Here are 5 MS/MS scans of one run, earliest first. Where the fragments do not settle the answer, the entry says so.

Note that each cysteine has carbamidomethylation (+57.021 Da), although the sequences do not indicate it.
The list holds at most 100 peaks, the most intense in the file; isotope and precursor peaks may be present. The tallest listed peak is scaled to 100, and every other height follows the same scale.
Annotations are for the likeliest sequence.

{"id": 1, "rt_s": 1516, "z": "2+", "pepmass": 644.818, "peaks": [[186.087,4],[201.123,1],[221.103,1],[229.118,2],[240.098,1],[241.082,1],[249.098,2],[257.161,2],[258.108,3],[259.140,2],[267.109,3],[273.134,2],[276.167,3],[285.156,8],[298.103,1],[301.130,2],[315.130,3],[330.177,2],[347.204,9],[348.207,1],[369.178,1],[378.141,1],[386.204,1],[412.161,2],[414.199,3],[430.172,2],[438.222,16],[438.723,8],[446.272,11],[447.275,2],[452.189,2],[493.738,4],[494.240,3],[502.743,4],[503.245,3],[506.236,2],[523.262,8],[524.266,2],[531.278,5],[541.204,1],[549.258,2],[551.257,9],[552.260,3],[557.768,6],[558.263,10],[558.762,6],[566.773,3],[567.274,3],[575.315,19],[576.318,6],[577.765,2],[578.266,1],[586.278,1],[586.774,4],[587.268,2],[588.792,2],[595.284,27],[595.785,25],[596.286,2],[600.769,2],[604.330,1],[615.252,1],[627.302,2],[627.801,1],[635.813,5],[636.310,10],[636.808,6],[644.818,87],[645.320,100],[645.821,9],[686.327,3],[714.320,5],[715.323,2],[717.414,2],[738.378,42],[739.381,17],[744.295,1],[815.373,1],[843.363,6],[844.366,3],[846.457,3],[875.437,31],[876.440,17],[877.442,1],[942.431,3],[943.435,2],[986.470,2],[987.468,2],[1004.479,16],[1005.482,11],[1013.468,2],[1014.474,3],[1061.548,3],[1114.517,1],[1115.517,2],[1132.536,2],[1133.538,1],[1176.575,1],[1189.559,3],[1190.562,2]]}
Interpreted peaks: no ion series assigned
Rank 1: no peptide assigned
Observed mass: 1287.621 Da
Seems to contain ions of: LDSQELEKAEK, charge 2, m/z 645.33; its peaks: b(2) 229.118, y(5) 604.330, y(6) 717.414, b(7) 815.373, y(7) 846.457, y(9) 1061.548, y(10) 1176.575

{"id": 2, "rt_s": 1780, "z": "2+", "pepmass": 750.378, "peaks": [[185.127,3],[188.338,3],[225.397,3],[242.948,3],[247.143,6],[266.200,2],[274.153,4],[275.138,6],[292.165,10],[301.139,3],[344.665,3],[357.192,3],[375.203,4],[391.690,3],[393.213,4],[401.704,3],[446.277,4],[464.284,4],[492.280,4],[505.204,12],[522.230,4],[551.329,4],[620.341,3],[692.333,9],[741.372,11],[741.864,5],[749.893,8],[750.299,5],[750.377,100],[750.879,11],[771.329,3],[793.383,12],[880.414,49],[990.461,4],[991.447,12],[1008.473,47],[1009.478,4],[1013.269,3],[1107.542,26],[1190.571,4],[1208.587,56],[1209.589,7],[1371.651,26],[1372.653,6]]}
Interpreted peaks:
- p²⁺, 750.377
- y(13), 1208.587
- y(12), 1107.542
- p²⁺ M+1, 750.879
- p-H2O²⁺, 741.372
- b(2), 292.165
- y(13) M+1, 1209.589
- b(2)-NH3, 275.138
- p-NH3²⁺, 741.864
- b(3), 393.213
- y(13)-H2O, 1190.571
- b(2)-H2O, 274.153
- b(3)-H2O, 375.203
Rank 1: YKTAPNTFGAGGSTK, probability 0.60
Observed mass: 1498.741 Da

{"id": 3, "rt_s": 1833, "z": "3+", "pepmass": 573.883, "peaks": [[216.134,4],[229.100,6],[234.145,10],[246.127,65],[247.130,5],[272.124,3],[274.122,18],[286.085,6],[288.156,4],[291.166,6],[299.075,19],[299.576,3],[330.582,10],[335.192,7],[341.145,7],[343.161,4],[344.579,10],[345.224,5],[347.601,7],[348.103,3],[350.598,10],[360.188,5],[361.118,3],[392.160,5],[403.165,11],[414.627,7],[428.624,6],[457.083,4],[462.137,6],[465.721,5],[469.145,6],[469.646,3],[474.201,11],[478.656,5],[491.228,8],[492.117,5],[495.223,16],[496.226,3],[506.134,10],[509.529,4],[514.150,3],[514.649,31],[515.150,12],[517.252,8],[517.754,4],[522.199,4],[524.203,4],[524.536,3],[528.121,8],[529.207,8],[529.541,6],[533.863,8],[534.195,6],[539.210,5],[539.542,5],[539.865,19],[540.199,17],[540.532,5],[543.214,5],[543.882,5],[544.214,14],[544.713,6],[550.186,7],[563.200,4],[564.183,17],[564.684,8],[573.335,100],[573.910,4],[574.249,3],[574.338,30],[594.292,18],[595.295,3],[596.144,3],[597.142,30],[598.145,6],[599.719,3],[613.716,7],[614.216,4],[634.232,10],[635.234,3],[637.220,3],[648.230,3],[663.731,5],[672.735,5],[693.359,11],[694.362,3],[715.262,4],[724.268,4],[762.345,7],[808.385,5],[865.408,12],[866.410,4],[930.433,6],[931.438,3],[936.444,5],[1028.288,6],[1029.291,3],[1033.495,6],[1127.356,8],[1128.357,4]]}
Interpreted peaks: no ion series assigned
Rank 1: no reliable match
Observed mass: 1718.627 Da

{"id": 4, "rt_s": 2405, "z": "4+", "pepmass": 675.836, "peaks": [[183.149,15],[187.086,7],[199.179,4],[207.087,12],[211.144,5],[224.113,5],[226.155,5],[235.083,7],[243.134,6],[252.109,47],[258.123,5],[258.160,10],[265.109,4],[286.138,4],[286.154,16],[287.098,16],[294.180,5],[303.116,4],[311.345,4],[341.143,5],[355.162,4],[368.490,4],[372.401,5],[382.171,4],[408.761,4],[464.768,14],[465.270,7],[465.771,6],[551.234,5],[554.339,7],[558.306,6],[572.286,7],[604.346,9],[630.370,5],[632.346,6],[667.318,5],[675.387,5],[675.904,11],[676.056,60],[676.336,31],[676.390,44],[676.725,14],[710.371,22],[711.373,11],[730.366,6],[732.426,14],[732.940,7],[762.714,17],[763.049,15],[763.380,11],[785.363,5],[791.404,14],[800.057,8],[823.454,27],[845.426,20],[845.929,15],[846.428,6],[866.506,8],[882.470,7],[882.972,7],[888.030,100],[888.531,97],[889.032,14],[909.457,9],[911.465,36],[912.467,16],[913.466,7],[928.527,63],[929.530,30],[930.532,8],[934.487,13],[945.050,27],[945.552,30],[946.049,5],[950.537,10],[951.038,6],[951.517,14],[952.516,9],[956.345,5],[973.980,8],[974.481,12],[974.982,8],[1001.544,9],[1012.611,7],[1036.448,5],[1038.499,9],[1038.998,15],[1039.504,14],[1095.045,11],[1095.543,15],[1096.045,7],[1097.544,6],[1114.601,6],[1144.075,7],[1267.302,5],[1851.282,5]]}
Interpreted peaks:
- y(13)²⁺, 845.426
- y(18)³⁺, 762.714
- b(2), 286.154
- y(18)³⁺ M+1, 763.049
- y(13)²⁺ M+1, 845.929
- y(17)²⁺ M+1, 1095.543
- y(16)²⁺ M+1, 1038.998
- y(16)²⁺ M+2, 1039.504
- y(15)²⁺ M+1, 974.481
- y(18)³⁺ M+2, 763.380
- y(17)²⁺, 1095.045
- a(2), 258.160
- y(14)²⁺, 909.457
- y(16)²⁺, 1038.499
- y(15)²⁺, 973.980
- y(15)²⁺ M+2, 974.982
- y(17)²⁺ M+2, 1096.045
- y(18)⁴⁺, 572.286
- y(17)³⁺, 730.366
- y(13)²⁺ M+2, 846.428
- y(2)-H2O, 226.155
Rank 1: VWEPLEEQPRPGQWEYFERKP, probability 0.90
PTMs: none
Theoretical neutral mass: 2699.3132 Da
Bond coverage: 7 of 20
Protein match: NADH-ubiquinone oxidoreductase-like protein (CTHT_0029890, G0S8H4)
Observed mass: 2699.315 Da

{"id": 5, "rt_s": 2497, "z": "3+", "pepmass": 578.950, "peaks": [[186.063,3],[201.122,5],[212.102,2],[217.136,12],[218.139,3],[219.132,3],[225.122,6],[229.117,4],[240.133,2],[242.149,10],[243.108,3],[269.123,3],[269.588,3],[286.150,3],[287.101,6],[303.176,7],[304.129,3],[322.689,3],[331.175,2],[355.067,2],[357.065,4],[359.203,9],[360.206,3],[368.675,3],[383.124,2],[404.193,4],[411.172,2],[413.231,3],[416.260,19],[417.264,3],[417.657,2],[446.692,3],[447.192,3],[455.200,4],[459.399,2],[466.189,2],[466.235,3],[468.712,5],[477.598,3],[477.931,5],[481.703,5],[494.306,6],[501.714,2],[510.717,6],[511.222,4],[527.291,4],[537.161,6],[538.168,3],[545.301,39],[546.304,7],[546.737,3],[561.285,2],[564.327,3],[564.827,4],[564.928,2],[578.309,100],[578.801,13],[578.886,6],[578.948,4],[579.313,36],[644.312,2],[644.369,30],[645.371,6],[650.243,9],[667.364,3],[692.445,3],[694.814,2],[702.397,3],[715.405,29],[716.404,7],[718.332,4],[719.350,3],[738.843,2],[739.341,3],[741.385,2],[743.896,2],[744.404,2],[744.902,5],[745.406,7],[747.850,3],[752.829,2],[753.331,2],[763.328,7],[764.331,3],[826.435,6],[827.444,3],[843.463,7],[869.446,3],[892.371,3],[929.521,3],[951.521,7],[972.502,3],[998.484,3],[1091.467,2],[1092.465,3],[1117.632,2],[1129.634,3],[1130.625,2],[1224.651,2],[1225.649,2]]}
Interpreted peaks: no ion series assigned
Rank 1: unidentified
Observed mass: 1733.828 Da

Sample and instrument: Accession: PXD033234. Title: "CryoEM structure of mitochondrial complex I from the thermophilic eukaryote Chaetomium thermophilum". Sample origin: Thermochaetoides thermophila. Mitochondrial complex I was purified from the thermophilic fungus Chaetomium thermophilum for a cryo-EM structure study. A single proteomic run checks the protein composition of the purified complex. Conditions of this sample: material: purified mitochondrial complex I. Proteins were proteolysed with trypsin. Instrument: Orbitrap Fusion Lumos; fragmentation: HCD.